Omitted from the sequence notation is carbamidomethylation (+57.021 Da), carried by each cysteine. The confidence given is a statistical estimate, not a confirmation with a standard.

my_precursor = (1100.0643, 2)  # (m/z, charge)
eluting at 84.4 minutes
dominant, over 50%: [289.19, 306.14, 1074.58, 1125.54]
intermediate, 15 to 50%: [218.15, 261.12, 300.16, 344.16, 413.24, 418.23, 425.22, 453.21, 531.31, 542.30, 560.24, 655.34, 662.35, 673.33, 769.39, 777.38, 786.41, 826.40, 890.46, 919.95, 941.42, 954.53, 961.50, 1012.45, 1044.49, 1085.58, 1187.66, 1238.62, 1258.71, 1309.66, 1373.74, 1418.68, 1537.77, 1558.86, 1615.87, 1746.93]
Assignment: TGFFMGGKDAILALDMIEAAK
Est. probability: 99%
Alternative assignments: none
Mods: none; Formula: C99H159N23O29S2; Monoisotopic mass: 2198.1115 Da; Matched intensity: 81%; Bond coverage: 16 of 20; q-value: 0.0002; Neutral mass: 2198.114 Da
Marked peaks: {"306.14": "b3", "1074.58": "y10", "1125.54": "b11", "289.19": "y3", "1615.87": "y16", "662.35": "y6", "961.50": "y9", "769.39": "b15++", "1373.74": "y13", "418.23": "y4", "777.38": "y7", "655.34": "b13++", "1238.62": "b12", "218.15": "y2", "1012.45": "b10", "890.46": "y8", "425.22": "a4", "1187.66": "y11", "1258.71": "y12", "1309.66": "b13", "300.16": "DAI internal", "453.21": "b4", "941.42": "b9", "1537.77": "b15", "531.31": "y5", "413.24": "DAIL internal", "1746.93": "y17", "826.40": "b8", "1558.86": "y15"}

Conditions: The specimen is from Hyphomicrobium sp. MC8b. Protein cleavage by trypsin. The spectra were recorded on Q Exactive HF.